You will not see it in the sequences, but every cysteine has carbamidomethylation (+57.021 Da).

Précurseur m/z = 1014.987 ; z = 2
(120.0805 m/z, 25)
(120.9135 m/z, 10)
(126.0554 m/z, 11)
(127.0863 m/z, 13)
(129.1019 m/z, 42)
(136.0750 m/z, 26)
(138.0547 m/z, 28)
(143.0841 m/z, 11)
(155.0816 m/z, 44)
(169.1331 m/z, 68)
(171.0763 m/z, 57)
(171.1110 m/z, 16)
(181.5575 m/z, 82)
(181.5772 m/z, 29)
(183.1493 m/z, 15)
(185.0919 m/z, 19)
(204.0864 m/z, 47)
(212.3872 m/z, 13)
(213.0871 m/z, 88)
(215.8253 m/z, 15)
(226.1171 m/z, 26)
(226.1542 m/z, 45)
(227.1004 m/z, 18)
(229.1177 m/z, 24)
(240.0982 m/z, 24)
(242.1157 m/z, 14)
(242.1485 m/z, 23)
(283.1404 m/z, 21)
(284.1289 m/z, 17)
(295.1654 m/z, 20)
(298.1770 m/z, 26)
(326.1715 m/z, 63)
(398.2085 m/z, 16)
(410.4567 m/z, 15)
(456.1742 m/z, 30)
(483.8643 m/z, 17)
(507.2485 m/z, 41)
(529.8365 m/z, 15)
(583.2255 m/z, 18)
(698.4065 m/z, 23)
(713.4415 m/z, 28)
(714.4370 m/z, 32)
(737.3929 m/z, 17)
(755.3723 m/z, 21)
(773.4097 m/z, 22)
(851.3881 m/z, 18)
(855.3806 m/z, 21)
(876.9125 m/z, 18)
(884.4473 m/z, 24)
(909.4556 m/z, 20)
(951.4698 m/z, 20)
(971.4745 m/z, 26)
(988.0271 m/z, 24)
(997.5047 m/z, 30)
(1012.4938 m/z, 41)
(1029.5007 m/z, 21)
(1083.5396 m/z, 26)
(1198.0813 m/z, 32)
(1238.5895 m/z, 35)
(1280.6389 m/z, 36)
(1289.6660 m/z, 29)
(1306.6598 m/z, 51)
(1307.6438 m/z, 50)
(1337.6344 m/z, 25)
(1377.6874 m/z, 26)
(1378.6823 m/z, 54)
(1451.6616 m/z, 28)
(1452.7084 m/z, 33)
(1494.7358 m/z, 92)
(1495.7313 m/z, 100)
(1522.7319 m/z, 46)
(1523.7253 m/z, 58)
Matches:
  (pyro)-QQDTPVAPRFDVNAPDLY - 90%
Theoretical neutral mass: 2027.9589 Da
Bonds covered: 8 of 17
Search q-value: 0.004
Protein match: Protein YIF1B (YIF1B, Q5BJH7)
Position in protein: 141-158
Protein's organism: Homo sapiens
Observed mass: 2027.959 Da
Order not shown by the fragments: Q1-Q2, D3-T4, P5-V6, P8-D11, N13-A14, P15-D16, L17-Y18
Peak identities:
- 1495.7313: a14 M+1
- 1494.7358: a14
- 1523.7253: b14 M+1
- 1306.6598: y11
- 1522.7319: b14
- 507.2485: y4
- 1238.5895: b11
- 456.1742: b4
- 136.0750: immonium Y
- 1377.6874: y12
- 1337.6344: b12
- 120.0805: immonium F
- 240.0982: b2
- 295.1654: y2

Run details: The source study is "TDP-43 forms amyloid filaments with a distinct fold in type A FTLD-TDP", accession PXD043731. Source species: Homo sapiens. The digesting enzyme was chymotrypsin. Tandem mass spectra were obtained on Orbitrap Eclipse by means of HCD fragmentation.